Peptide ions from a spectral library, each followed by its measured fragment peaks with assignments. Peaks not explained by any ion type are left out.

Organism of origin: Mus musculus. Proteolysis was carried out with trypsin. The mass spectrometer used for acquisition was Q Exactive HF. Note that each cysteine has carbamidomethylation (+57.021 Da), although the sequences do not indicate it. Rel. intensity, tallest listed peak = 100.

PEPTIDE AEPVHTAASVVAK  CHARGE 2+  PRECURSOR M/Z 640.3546
• 110.072 / 23.56 [Imm-H]
• 129.102 / 28.74 [y1-18]
• 130.086 / 7.11 [y1-17]
• 147.113 / 26.22 [y1]
• 169.133 / 14.87 [PV-28 internal]
• 173.092 / 16.89 [a2]
• 197.129 / 6.31 [PV internal]
• 200.139 / 5.33 [y2-18]
• 201.087 / 20.14 [b2]
• 201.123 / 15.05 [y2-17]
• 218.150 / 31.52 [y2]
• 298.140 / 15.15 [b3]
• 317.218 / 6.29 [y3]
• 334.187 / 6.36 [PVH internal]
• 433.248 / 25.90 [y9-18^2+]
• 442.254 / 60.01 [y9^2+]
• 491.788 / 5.28 [y10^2+]
• 531.308 / 17.00 [y11-18^2+]
• 540.314 / 100.00 [y11^2+]
• 631.835 / 6.46 [parent-17^2+]
• 645.389 / 15.28 [y7]
• 746.441 / 27.47 [y8]
• 864.420 / 7.88 [b9]
• 883.502 / 32.89 [y9]
• 945.481 / 5.58 [b10-18]
Est. probability: 0.99

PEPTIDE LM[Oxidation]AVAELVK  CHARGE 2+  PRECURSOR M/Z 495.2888
• 129.102 / 29.72 [y1-18]
• 130.086 / 20.41 [y1-17]
• 147.113 / 46.36 [y1]
• 197.128 / 25.87 [b2-64]
• 246.182 / 14.48 [y2]
• 261.126 / 30.03 [b2]
• 300.155 / 7.23 [VAE internal]
• 314.171 / 10.25 [AEL internal]
• 332.163 / 19.69 [b3]
• 359.263 / 10.97 [y3]
• 371.192 / 21.14 [AVAE internal]
• 406.747 / 22.46 [y8-64^2+]
• 413.239 / 8.19 [VAEL internal]
• 438.746 / 9.21 [y8^2+]
• 463.289 / 26.91 [parent-64^2+]
• 488.308 / 7.64 [y4]
• 559.345 / 29.23 [y5]
• 658.413 / 26.86 [y6]
• 680.397 / 8.66 [b7-64]
• 729.450 / 100.00 [y7]
• 812.487 / 13.41 [y8-64]
• 876.485 / 18.35 [y8]
Est. probability: 0.99

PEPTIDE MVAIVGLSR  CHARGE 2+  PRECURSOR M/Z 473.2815
• 104.053 / 17.61 [Imm-M]
• 157.133 / 14.53 [AI-28 internal]
• 158.092 / 5.26 [y1-17]
• 171.113 / 4.23 [VA internal]
• 175.119 / 17.53 [y1]
• 185.128 / 5.79 [AI internal]
• 203.121 / 84.96 [a2]
• 231.116 / 26.61 [b2]
• 302.153 / 27.32 [b3]
• 432.257 / 24.18 [y4]
• 531.325 / 37.70 [y5]
• 644.408 / 19.90 [y6]
• 715.445 / 100.00 [y7]
• 814.513 / 5.89 [y8]
Est. probability: 0.99